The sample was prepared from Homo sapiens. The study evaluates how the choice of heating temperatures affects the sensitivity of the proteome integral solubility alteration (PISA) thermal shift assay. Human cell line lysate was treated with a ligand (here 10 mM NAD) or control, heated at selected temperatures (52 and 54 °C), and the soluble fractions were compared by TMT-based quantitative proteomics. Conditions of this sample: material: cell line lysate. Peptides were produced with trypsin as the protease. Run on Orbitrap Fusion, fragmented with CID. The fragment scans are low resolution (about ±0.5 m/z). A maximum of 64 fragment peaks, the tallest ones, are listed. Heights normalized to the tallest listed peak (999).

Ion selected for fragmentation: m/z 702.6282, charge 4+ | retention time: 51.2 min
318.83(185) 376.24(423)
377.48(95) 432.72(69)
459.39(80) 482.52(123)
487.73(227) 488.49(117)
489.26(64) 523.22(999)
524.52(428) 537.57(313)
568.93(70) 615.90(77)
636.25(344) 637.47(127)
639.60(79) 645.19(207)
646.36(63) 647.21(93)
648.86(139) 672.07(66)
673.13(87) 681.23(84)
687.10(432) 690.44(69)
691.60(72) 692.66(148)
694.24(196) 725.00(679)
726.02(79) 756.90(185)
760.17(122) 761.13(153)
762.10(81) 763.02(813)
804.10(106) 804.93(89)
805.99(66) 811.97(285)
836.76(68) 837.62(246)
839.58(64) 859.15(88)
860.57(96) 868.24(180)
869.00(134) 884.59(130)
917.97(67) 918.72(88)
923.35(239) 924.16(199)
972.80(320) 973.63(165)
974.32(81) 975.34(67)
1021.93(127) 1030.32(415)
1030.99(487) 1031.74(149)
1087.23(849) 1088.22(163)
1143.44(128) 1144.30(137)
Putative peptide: [TMT6plex]-SSEIEQAVQSLDRN[Deamidated]GVDLLM[Oxidation]K[TMT6plex]
Assignment confidence: 0.80
Alternative assignments: another sequence or form, 0.20
Observed mass: 2806.484 Da
Fragment annotation:
| m/z | ion |
|---|---|
| 376.24 | y1 |
| 523.22 | y2 |
| 636.25 | y3 |
| 318.83 | y3^2 |
| 432.72 | y5^2 |
| 482.52 | y6^2 |
| 804.10 | y12^2 |
| 868.24 | y13^2 |
| 917.97 | y14^2 |
| 974.32 | b7 |
| 645.19 | b10^2 |
| 836.76 | b13^2 |
| 923.35 | b15^2 |
| 972.80 | b16^2 |
| 1030.32 | b17^2 |
| 1143.44 | b19^2 |